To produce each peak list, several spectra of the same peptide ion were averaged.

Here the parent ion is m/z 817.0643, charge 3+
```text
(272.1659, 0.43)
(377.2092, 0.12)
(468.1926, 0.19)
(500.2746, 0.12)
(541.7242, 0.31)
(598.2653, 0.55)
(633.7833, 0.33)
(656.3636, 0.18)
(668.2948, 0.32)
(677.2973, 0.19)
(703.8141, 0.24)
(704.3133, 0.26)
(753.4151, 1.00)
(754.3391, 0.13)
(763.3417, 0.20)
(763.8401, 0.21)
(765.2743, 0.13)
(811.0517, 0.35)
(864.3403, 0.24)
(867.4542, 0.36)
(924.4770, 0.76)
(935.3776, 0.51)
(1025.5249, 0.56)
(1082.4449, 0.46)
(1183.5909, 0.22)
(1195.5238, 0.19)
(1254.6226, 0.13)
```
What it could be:
  FHSDDYVAFLASATGNPGVLDPR	99%
Modifications: none
Chemical formula: C110H161N29O35
Theoretical neutral mass: 2448.1710 Da
Share of listed intensity explained: 100%
Backbone bonds with an ion: 14 of 22
Order not fixed by the main ion series: F1-Y6, G18-V19, L20-D21, P22-R23
Identified fragments:
272.1659: y2
377.2092: y7 2+
468.1926: b8 2+
500.2746: y4
541.7242: b9 2+
598.2653: b10 2+
633.7833: b11 2+
656.3636: y6
668.2948: b12-H2O 2+
677.2973: b12 2+
703.8141: b13-H2O 2+
704.3133: b13-H2O 2+ 13C
753.4151: y7
754.3391: b14-H2O 2+
763.3417: b14 2+
763.8401: b14 2+ 13C
765.2743: b6
811.0517: precursor-H2O 3+
864.3403: b7
867.4542: y8
924.4770: y9
935.3776: b8
1025.5249: y10
1082.4449: b9
1183.5909: y12
1195.5238: b10
1254.6226: y13

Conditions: Organism: Zea mays. Fragmentation was carried out by CID.